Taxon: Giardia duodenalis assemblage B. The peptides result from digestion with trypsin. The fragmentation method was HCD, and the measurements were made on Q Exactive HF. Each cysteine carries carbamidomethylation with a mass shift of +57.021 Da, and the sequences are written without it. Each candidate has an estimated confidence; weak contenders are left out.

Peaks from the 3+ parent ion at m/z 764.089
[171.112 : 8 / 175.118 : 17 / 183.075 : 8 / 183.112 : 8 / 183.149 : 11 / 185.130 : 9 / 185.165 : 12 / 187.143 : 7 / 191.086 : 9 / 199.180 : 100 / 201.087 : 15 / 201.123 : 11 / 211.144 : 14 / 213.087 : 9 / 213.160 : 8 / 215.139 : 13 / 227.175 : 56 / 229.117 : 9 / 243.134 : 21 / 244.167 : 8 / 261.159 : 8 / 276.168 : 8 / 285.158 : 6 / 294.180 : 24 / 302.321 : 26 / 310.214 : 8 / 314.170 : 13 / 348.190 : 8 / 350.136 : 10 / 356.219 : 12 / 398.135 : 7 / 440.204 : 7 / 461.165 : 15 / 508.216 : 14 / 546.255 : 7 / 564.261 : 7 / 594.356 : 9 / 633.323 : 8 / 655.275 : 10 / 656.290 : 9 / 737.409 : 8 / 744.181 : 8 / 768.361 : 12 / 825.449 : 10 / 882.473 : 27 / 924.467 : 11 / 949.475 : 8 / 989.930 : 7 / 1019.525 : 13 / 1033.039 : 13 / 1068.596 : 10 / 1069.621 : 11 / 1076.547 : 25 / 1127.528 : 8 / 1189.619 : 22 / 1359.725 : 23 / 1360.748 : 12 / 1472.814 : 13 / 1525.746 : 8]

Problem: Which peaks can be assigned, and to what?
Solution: y2 +FK = 294.180; y7 = 825.449; y8 +G = 882.473; y9 +H = 1019.525; y10 +G = 1076.547; y11 +I = 1189.619; y13 +GI = 1359.725; y14 +L = 1472.814; b2 +IL = 227.175; b3 +E = 356.219; y2-H2O = 276.168; a2 = 199.180; int. LEA = 314.170; int. TVF = 348.190

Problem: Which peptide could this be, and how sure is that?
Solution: ILEAYDILGIIGHGPYATVFK, 0.99

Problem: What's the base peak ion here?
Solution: At m/z 199.180: a2, corresponding to the first 2 residues (IL), charge 1+, minus CO.

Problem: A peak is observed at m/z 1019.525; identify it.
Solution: Assignment for m/z 1019.525: y9, i.e. the last 9 residues (HGPYATVFK), charge 1+.

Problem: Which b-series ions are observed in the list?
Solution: b2 and b3.

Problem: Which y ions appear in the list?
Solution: y2, y7, y8, y9, y10, y11, y13 and y14.